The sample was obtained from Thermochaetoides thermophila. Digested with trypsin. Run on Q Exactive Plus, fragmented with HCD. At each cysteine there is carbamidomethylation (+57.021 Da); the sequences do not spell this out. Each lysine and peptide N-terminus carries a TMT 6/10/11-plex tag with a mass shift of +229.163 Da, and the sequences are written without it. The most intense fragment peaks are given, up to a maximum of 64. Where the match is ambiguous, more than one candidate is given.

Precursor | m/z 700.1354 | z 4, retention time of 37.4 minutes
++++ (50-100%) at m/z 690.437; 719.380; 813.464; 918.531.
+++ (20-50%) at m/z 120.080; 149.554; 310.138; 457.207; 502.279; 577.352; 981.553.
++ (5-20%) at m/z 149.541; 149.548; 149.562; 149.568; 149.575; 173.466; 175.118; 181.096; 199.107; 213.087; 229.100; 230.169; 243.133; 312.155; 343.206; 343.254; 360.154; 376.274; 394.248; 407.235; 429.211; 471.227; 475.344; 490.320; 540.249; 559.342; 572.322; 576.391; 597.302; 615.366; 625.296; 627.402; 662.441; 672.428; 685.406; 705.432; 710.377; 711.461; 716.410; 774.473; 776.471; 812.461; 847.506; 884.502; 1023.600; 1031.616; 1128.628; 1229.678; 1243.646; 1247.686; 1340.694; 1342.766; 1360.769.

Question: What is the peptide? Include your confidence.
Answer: LFSIPMLESLPPDFPAPTLPVMR
Posterior probability: 0.99

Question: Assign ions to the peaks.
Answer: 120.08 (imm F), 175.12 (y1), 181.10 (PT-H2O internal), 199.11 (PT internal), 213.09 (PD internal), 229.10 (PM internal), 230.17 (whole tag), 243.13 (y4-NH3++), 310.14 (PPD internal), 343.25 (b1), 360.15 (PDF internal), 407.24 (y7++), 457.21 (PPDF internal), 471.23 (PMLE internal), 490.32 (b2), 502.28 (y4), 559.34 (b3-H2O), 577.35 (b3), 615.37 (y5), 625.30 (PPDFPA internal), 662.44 (a4), 672.43 (b4-H2O), 690.44 (b4), 710.38 (y13-H2O++), 716.41 (y6), 719.38 (y13++), 813.46 (y7), 884.50 (y8), 918.53 (b6), 981.55 (y9), 1031.62 (b7), 1128.63 (y10), 1229.68 (b9-H2O), 1243.65 (y11), 1247.69 (b9), 1340.69 (y12), 1342.77 (b10-H2O), 1360.77 (b10)